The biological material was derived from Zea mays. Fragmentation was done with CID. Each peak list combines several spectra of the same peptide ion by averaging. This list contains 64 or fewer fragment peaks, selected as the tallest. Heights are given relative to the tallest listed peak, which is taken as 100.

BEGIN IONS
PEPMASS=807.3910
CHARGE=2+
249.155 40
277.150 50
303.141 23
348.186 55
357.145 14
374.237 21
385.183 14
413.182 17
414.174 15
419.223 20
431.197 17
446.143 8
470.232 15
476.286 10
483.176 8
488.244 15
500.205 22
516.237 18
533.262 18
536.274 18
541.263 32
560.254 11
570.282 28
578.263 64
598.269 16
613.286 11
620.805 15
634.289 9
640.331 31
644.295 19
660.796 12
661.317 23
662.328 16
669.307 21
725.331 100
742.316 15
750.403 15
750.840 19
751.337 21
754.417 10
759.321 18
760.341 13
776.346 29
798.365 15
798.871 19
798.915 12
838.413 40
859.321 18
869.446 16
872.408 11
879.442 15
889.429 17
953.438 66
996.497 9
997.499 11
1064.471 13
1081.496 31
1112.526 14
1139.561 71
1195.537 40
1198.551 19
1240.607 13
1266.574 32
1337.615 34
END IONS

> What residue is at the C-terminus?
Phenylalanine [F].

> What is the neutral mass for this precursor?
Take the m/z, subtract 1.00728, multiply what remains by 2, and you get 1612.767 Da.

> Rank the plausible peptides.
LYAANQDIFFQHF (prob. 99%)

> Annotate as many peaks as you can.
303.141 y2, 431.197 y3, 578.263 y4, 725.331 y5, 838.413 y6, 953.438 y7, 1081.496 y8, 1195.537 y9, 598.269 y9++, 1266.574 y10, 1337.615 y11, 669.307 y11++, 750.840 y12++, 277.150 b2, 348.186 b3, 419.223 b4, 533.262 b5, 661.317 b6, 776.346 b7, 889.429 b8, 413.182 y3-H2O, 414.174 y3-NH3, 560.254 y4-H2O, 1064.471 y8-NH3, 660.796 y11-NH3++, 516.237 b5-NH3, 644.295 b6-NH3, 759.321 b7-NH3, 872.408 b8-NH3, 249.155 a2, 798.871 precursor-NH3++, 385.183 int. AANQ, 536.274 int. IFFQ, 662.328 b6 M+1, 751.337 y12++ M+1

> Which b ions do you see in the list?
b2, b3, b4, b5, b6, b7 and b8.

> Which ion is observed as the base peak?
The m/z 725.331 peak is y5, meaning the last 5 residues (FFQHF), charge 1+.